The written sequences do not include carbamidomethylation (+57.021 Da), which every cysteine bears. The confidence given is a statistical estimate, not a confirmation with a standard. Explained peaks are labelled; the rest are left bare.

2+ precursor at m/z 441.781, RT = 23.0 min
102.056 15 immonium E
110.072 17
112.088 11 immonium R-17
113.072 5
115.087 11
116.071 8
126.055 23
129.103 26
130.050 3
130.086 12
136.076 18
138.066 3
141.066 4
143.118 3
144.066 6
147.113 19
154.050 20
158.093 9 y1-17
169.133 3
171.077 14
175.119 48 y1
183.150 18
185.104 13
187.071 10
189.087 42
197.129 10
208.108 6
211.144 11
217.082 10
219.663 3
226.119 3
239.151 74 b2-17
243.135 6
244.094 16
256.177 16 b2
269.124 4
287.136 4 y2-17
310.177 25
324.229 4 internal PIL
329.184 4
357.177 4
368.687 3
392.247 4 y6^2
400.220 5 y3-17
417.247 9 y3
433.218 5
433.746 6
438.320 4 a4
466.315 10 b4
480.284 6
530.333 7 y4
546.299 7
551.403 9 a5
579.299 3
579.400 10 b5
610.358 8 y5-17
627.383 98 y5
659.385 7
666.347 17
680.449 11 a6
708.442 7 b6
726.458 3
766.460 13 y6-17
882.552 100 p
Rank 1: VRPILER
Confidence in the match: almost certain, 99%
Not ruled out: none in contention
Elemental formula: C39H71N13O10 | Explained intensity: 52% | Cleavages seen: 6 of 6 | Protein: UPF0597 protein HMPREF9195_02031 (HMPREF9195_02031, A0AA87TFR5) | Position in protein: 197-203 | Measured neutral mass: 881.547 Da | Stretches of unproven order: none

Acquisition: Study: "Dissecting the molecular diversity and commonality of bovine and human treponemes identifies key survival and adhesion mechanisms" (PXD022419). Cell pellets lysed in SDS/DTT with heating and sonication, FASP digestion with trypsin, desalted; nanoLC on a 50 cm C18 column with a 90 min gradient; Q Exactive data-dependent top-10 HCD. Experimental condition: material: cell pellet. Proteolysis: trypsin. The experiment used Q Exactive as its mass spectrometer.